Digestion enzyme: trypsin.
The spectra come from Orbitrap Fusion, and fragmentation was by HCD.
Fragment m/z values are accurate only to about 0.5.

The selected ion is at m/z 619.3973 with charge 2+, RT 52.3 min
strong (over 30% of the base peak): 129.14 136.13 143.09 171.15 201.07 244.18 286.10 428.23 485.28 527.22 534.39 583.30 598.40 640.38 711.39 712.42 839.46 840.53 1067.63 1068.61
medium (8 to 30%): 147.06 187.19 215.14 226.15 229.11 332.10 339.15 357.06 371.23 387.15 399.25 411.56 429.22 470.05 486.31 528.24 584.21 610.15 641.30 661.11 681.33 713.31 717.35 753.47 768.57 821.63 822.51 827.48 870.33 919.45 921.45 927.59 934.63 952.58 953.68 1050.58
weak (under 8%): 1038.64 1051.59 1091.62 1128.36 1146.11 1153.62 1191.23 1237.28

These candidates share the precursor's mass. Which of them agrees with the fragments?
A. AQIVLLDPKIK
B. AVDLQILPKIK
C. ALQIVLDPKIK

Which one? B, AVDLQILPKIK.

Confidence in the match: 0.99
Peaks accounted for: 485.28 -> y4; 143.09 -> a2; 286.10 -> b3; 711.39 -> y6; 1067.63 -> y9; 839.46 -> y7; 171.15 -> b2; 598.40 -> y5; 1068.61 -> y9 13C; 640.38 -> b6; 527.22 -> b5; 712.42 -> y6 13C; 129.14 -> y1-H2O; 534.39 -> y9 2+; 840.53 -> y7 13C; 147.06 -> y1; 399.25 -> b4; 822.51 -> y7-NH3 or a8; 486.31 -> y4 13C; 1050.58 -> y9-NH3; 371.23 -> a4 or y3-NH3; 952.58 -> y8; 753.47 -> b7; 641.30 -> b6 13C; 934.63 -> y8-H2O; 1051.59 -> y9-NH3 13C; 1091.62 -> b10